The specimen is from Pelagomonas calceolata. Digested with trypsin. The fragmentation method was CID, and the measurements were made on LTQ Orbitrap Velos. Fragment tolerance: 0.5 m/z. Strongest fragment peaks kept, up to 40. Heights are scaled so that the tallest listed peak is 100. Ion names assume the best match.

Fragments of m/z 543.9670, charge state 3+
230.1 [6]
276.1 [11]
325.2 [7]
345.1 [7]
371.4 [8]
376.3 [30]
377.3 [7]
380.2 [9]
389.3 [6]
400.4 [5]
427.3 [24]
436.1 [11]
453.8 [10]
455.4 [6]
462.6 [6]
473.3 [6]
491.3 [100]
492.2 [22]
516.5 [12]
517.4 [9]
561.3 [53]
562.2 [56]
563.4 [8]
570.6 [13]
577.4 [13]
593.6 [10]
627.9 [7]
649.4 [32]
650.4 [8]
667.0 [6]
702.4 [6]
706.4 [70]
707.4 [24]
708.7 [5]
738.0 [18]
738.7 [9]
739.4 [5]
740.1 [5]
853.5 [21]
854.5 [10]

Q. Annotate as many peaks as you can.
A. {"376.3": "y1 +K[+229.1629]", "491.3": "y2 +D", "562.2": "y3 +A", "649.4": "y4 +S", "325.2": "y4++", "389.3": "y5++ +Q", "577.4": "b3 +[+229.1629]-YLA", "706.4": "b4 +E", "853.5": "b5 +F", "427.3": "b5++", "570.6": "b8++ +QSA", "627.9": "b9++ +D", "473.3": "y2-H2O", "380.2": "y5-H2O++", "453.8": "y6-H2O++", "561.3": "b8-H2O++", "377.3": "y1 M+1", "492.2": "y2 M+1", "563.4": "y3 M+1", "650.4": "y4 M+1", "707.4": "b4 M+1", "854.5": "b5 M+1"}

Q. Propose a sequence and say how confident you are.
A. [+229.1629]-YLAEFQSADK[+229.1629] - 99%